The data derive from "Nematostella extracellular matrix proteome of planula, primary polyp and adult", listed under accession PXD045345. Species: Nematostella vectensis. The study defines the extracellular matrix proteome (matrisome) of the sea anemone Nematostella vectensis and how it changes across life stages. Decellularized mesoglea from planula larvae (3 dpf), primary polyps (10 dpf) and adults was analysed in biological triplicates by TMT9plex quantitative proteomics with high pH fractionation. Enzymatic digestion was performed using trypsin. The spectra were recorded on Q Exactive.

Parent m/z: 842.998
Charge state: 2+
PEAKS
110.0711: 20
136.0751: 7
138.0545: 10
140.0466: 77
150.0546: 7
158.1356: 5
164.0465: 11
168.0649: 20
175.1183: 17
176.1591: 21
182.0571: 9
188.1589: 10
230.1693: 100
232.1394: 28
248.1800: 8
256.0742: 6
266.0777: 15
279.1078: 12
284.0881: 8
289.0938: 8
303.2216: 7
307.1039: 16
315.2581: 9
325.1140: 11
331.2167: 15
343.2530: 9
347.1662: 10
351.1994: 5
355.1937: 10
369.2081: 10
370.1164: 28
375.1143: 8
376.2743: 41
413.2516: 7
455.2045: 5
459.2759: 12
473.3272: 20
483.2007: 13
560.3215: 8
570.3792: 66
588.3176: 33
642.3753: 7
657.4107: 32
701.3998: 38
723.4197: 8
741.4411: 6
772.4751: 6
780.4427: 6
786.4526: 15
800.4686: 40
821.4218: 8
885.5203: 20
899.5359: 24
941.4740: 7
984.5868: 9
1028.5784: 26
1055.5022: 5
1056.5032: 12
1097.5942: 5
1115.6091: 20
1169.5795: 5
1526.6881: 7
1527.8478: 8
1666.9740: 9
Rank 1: (+229.16)-TQELVVESPPK(+229.16) (99%)
Molecular formula: C70[13C]8H131N15[15N]2O23
Intensity explained: 50%
Bonds covered: 10 of 10
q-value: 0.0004
Protein: C2 domain-containing protein (NEMVEDRAFT_v1g50027, A7SHC4)
Location: 956-966
Measured neutral mass: 1683.981 Da
Stretches of unproven order: none
Peak labels: 230.1693 -> cleaved tag | 303.2216 -> a1 | 331.2167 -> b1 | 376.2743 -> y1 | 459.2759 -> b2 | 473.3272 -> y2 | 560.3215 -> a3 | 570.3792 -> y3 | 588.3176 -> b3 | 657.4107 -> y4 | 701.3998 -> b4 | 772.4751 -> a5 | 786.4526 -> y5 | 800.4686 -> b5 | 885.5203 -> y6 | 899.5359 -> b6 | 984.5868 -> y7 | 1028.5784 -> b7 | 1097.5942 -> b8-H2O | 1115.6091 -> b8